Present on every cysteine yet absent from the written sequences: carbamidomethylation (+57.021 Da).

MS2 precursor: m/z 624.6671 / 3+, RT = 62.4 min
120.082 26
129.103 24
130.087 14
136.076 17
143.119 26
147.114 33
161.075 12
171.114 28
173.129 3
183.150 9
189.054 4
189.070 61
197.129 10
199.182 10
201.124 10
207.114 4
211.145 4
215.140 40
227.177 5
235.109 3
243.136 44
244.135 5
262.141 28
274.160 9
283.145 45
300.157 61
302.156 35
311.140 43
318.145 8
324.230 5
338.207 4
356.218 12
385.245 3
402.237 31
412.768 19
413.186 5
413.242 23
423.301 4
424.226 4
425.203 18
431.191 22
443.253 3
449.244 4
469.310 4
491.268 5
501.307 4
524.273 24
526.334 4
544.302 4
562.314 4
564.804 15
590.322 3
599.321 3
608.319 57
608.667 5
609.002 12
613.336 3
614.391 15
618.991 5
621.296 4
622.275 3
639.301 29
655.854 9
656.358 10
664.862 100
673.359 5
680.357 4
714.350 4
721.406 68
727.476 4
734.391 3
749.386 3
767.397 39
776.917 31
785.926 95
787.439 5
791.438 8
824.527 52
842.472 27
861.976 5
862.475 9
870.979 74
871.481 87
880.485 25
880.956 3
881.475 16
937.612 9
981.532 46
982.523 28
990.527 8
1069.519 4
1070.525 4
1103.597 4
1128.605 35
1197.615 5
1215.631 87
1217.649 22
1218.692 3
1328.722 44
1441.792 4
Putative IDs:
* MGIEILSFTIKDVYDK (prob. 0.99)
Elemental formula: C86H138N18O26S; Error: +2.4 ppm; Explained intensity: 77%; Protein match: Flotillin-2 (FLOT2, Q14254); Residues: 145-160; Taxon: Homo sapiens; Observed mass: 1870.979 Da
Assignments:
m/z 664.86: y11^2+
m/z 785.93: y13^2+
m/z 1215.63: y10
m/z 871.48: y15^2+ isotope
m/z 870.98: y15^2+
m/z 721.41: y12^2+
m/z 300.16: int. GIE
m/z 189.07: b2
m/z 608.32: y10^2+
m/z 981.53: y8
m/z 243.14: int. IE
m/z 1328.72: y11
m/z 215.14: int. TI
m/z 767.40: y6
m/z 1128.61: y9
m/z 302.16: b3
m/z 147.11: y1
m/z 776.92: y13-H2O^2+
m/z 639.30: y5
m/z 171.11: int. GI
m/z 262.14: y2
m/z 842.47: y14^2+
m/z 143.12: int. GI-CO
m/z 120.08: immonium F
m/z 880.49: y7
m/z 524.27: y4
m/z 129.10: y1-H2O
m/z 413.24: int. GIEI
m/z 425.20: y3
m/z 136.08: immonium Y
m/z 564.80: y9^2+
m/z 130.09: y1-NH3
m/z 356.22: int. IEI
m/z 161.08: a2
m/z 201.12: int. LS
m/z 656.36: y11-H2O^2+ isotope
m/z 199.18: int. IL-CO
m/z 197.13: int. TI-H2O
m/z 862.48: y7-H2O
m/z 274.16: a3
m/z 655.85: y11-H2O^2+
m/z 227.18: int. IL
m/z 618.99: precursor-NH3^3+
m/z 861.98: y15-H2O^2+
m/z 1197.62: y10-H2O
m/z 491.27: y8^2+
m/z 413.19: b4-H2O
m/z 338.21: int. IEI-H2O
m/z 1441.79: y12
m/z 449.24: int. LSFT
m/z 621.30: y5-H2O
m/z 207.11: int. SF-CO
m/z 622.28: y5-NH3
m/z 173.13: int. LS-CO
m/z 235.11: int. SF
m/z 749.39: y6-H2O
m/z 443.25: int. EILS

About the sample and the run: The sample under study is from Homo sapiens. Protease used: trypsin. Peptides were fragmented with HCD.